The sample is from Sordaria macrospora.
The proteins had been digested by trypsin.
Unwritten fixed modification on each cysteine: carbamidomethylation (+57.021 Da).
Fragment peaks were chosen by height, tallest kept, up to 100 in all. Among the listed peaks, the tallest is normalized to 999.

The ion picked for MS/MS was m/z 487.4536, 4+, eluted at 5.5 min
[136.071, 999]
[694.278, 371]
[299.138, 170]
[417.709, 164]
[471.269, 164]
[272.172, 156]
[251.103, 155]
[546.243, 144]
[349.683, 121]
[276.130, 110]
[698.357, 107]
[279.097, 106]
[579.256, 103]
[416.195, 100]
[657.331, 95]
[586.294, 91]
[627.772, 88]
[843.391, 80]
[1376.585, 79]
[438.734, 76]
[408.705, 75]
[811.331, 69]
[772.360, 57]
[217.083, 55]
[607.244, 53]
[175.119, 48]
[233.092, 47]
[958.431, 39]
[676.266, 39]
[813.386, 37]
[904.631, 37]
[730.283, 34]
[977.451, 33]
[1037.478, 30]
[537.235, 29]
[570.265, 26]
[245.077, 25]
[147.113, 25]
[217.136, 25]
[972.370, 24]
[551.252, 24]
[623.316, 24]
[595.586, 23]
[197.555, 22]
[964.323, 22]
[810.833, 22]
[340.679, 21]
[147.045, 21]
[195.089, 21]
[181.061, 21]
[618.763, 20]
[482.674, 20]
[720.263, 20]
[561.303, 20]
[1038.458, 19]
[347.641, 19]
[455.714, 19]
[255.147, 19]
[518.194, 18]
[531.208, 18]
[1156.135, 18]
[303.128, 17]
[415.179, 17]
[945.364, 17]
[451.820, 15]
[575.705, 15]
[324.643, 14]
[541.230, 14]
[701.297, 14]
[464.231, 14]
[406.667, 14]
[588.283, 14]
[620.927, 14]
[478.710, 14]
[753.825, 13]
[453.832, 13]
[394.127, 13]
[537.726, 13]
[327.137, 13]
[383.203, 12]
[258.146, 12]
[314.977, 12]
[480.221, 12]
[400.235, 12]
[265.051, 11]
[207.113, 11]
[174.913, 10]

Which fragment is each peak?
m/z 299.138: a2
m/z 471.269: y4
m/z 272.172: y2
m/z 579.256: y11-NH3 2+
m/z 657.331: y6
m/z 586.294: y5
m/z 843.391: y8
m/z 1376.585: y13
m/z 772.360: y7
m/z 175.119: y1
m/z 1037.478: y10
m/z 810.833: y15 2+
m/z 255.147: y2-NH3
m/z 327.137: b2
m/z 383.203: y3-NH3
m/z 400.235: y3

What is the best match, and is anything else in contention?
- YYDEDSHGHADADAQPR, 0.99

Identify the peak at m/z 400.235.
m/z 400.235 is labelled y3, which refers to the last 3 residues (QPR), charge 1+.